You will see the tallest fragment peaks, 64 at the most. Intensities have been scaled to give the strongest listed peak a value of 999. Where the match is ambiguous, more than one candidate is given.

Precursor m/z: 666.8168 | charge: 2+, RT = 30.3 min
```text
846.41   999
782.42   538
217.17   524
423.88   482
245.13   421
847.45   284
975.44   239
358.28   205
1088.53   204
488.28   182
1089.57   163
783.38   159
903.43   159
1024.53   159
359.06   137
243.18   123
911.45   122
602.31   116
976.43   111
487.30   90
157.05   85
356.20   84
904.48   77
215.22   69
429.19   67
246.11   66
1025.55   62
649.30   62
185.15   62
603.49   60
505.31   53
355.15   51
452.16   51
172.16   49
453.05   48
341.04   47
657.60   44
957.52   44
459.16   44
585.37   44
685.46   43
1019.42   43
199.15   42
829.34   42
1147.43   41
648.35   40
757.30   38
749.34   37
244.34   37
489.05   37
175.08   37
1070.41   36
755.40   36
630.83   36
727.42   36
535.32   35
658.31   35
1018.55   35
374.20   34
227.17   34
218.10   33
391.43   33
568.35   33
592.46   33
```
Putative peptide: MLLEPM(ox)NPSER
Confidence: firm
Also possible: none close
Elemental formula: C55H93N15O19S2 | Precursor error: -1.7 ppm | Matched intensity: 59% | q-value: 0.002 | Neutral mass: 1331.619 Da | Residues whose order the peaks leave open: M1-L2, P8-E10
Peak identities:
mz,ion
157.05,y1-H2O
175.08,y1
217.17,a2
227.17,b2-H2O
245.13,b2
358.28,b3
374.20,y3-NH3
423.88,y7(2+)
487.30,b4
488.28,y4
585.37,y5-NH3
602.31,y5
603.49,y5 M+1
749.34,y6
829.34,y7-NH3
846.41,y7
847.45,y7 M+1
957.52,y8-H2O
975.44,y8
976.43,y8 M+1
1088.53,y9
1089.57,y9 M+1

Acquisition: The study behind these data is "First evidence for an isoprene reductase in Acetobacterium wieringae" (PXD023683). An anaerobic enrichment culture dominated by Acetobacterium wieringae (with a minor Comamonas sp.) was grown on H2/bicarbonate with or without isoprene to find proteins involved in isoprene reduction to methylbutene. Label-free comparative metaproteomics of replicate cultures from both conditions was combined with metagenome-assembled genomes. Conditions of this sample: organism: enrichment culture (Acetobacterium wieringae and Comamonas sp.); material: cells; medium: H2/bicarbonate minimal medium; treatment: isoprene; time: 10 days. The digestion used trypsin. Data were collected with HCD fragmentation on Orbitrap Fusion Lumos. The fragment scans are low resolution (about ±0.5 m/z).